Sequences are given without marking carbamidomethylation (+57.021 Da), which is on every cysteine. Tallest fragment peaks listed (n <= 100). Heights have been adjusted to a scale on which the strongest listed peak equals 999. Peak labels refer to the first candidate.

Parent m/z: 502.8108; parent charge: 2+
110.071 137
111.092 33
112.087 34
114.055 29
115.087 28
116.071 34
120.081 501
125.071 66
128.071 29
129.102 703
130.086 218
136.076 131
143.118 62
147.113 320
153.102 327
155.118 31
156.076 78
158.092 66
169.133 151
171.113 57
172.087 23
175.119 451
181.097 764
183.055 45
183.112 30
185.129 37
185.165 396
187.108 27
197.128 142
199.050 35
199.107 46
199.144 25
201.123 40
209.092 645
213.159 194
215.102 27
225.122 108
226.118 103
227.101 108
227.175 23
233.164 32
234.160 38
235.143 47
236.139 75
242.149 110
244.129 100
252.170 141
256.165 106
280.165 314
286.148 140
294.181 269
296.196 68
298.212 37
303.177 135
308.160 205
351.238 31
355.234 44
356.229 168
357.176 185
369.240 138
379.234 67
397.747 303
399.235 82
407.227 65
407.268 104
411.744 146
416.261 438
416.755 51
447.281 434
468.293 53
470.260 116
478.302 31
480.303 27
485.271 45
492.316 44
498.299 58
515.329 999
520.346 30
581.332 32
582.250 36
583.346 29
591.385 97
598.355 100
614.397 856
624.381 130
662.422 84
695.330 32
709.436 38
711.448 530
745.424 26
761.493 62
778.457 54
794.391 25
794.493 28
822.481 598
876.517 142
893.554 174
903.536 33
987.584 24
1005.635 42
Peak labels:
147.113	y1+
294.181	y2+
407.268	y3+
520.346	y4+
591.385	y5+
296.196	y5++
662.422	y6+
761.493	y7+
876.517	y8+
244.129	b2+
485.271	b5+
598.355	b6+
129.102	y1-H2O+
130.086	y1-NH3+
226.118	b2-H2O+
227.101	b2-NH3+
199.107	b4-NH3++
581.332	b6-NH3+
242.149	internal VAA
256.165	internal AAL
298.212	internal ALL
355.234	internal VAAL
357.176	internal DVAA
120.081	immonium F
Peptide: KDVAALLFK
Est. probability: 99%
Chemical formula: C48H81N11O12
Monoisotopic mass: 1003.6066 Da
Explained intensity: 24%
Bonds covered: 8 of 8
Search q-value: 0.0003

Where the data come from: Species in the dataset: Spodoptera frugiperda and Trichoplusia ni. Cell pellets lysed by sonication in RapiGest, reduced/alkylated, TCA precipitated, LysC/trypsin digested, HLB desalted, offline high-pH RP fractionation into 10 pooled fractions; nanoLC-MS/MS DDA HCD on Orbitrap Fusion Lumos. Recorded for this sample: strain: Sf21; material: cells; extract: tryptic peptides, high pH reversed-phase prefractionated; method: MaxQuant Andromeda peak list, HCD FTMS. Protease for the digest: trypsin. Fragments with a clear isotope pattern were recalculated as singly charged ions.